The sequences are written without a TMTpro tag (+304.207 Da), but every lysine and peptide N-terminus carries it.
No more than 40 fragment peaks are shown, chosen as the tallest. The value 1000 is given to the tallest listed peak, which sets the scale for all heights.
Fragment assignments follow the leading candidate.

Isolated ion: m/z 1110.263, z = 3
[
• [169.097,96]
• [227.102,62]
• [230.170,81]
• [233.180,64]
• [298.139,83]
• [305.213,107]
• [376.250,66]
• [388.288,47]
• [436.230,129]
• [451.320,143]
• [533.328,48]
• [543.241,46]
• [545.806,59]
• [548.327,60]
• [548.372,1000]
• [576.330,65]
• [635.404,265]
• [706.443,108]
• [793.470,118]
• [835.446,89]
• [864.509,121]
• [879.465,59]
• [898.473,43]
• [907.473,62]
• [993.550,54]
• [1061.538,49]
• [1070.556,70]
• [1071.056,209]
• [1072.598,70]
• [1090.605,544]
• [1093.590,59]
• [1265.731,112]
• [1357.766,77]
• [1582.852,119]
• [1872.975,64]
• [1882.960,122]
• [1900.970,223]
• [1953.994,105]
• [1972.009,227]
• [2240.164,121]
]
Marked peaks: 451.320 [y1 +K] | 548.372 [y2 +P] | 635.404 [y3 +S] | 706.443 [y4 +A] | 793.470 [y5 +S] | 864.509 [y6 +A] | 993.550 [y7 +E] | 1090.605 [y8 +P] | 545.806 [y8++] | 1357.766 [y11 +PAV] | 376.250 [b1 +A] | 576.330 [b3 +EA] | 533.328 [b5++ +GK] | 1265.731 [b7 +AE] | 1582.852 [b10 +TSE] | 835.446 [b11++ +S] | 907.473 [b13++ +SG] | 1900.970 [b14 +S] | 1972.009 [b15 +A] | 1070.556 [b17++ +PA] | 1072.598 [y8-H2O] | 898.473 [b13-H2O++] | 1882.960 [b14-H2O] | 1953.994 [b15-H2O] | 1061.538 [b17-H2O++] | 1872.975 [a14] | 169.097 [internal-AP] | 227.102 [internal-PE] | 298.139 [internal-PEA] | 543.241 [internal-PEASAS] | 305.213 [tag ion]
Possible peptides:
1. AEAGKAETSESSGSAPAVPEASASPK	0.99
PTMs: only the fixed ones
Calculated monoisotopic mass: 3327.7616 Da
Bonds covered: 18 of 25
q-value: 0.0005
From protein: Methyl-CpG-binding protein 2 (Mecp2, Q9Z2D6)
Protein positions: 57-82
Taxon: Mus musculus
Measured neutral mass: 3327.767 Da
Specificity: one end was not made by the enzyme
Order not shown by the fragments: E2-A3, G4-K5, A6-E7, T8-E10, S12-G13, P16-A17

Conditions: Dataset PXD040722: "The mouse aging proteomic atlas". The biological material was derived from Mus musculus. Experimental condition: strain: C57BL/6J; genotype: wild type; mixed in run: ages 6, 15, 24 and 30 months. Digestion enzyme: trypsin. Acquisition was done on Orbitrap Fusion Lumos.